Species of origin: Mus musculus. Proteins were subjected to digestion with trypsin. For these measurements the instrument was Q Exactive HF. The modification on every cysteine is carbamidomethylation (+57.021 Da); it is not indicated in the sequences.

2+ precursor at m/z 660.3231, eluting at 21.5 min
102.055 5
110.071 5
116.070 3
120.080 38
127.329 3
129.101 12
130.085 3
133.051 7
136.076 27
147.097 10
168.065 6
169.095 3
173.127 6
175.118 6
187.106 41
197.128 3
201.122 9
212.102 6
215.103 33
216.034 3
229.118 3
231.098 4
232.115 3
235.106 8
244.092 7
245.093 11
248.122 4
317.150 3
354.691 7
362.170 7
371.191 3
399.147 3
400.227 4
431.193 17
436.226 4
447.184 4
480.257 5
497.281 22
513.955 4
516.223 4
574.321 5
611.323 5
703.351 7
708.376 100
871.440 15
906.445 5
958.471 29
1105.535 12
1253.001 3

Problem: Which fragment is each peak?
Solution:
ion	m/z
y1 +R	175.118
y3 +PQ	400.227
y4 +P	497.281
y5 +N	611.323
y6 +P	708.376
y6^2	354.691
y7 +Y	871.440
y7^2	436.226
y8 +S	958.471
y9 +F	1105.535
b2 +DV	215.103
b3 +F	362.170
y4-17	480.257
b4-18	431.193
a2	187.106
internal PN	212.102
internal FS	235.106
imm(F)	120.080
imm(Y)	136.076

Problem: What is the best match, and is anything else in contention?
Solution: DVFSYPNPPQR - high, 99%

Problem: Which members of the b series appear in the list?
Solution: b2 and b3.

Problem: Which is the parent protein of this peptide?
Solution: Mucin-4 (Muc4, Q8JZM8), residues 2435 to 2445.

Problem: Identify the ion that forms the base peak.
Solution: What appears at m/z 708.376 is y6, namely the last 6 residues (PNPPQR), charge 1+.

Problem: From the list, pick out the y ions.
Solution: y1, y3, y4, y5, y6, y7, y8 and y9.